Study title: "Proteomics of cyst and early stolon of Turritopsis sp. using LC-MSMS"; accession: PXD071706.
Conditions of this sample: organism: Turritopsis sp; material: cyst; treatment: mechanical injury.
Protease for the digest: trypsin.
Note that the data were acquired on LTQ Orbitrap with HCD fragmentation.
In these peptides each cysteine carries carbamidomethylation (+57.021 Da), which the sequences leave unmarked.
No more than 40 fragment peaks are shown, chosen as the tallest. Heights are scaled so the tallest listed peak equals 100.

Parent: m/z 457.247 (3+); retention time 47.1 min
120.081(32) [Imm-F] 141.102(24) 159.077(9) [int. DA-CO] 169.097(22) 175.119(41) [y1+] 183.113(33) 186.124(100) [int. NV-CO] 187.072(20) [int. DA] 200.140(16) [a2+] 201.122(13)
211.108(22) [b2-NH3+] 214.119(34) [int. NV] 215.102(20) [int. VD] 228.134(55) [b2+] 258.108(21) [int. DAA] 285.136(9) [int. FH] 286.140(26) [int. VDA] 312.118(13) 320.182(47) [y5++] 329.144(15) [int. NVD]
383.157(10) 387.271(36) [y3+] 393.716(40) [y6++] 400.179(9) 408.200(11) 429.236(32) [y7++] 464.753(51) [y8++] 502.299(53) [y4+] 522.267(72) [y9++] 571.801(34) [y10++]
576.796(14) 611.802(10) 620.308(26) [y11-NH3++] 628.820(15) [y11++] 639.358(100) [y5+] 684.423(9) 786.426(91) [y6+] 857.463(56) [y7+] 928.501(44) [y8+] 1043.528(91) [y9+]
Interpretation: INVDAAFHDLVR
Probability correct: 99%
Formula: C61H96N18O18 | Calculated monoisotopic mass: 1368.7150 Da | Matched intensity: 88% | Backbone bonds with an ion: 10 of 11 | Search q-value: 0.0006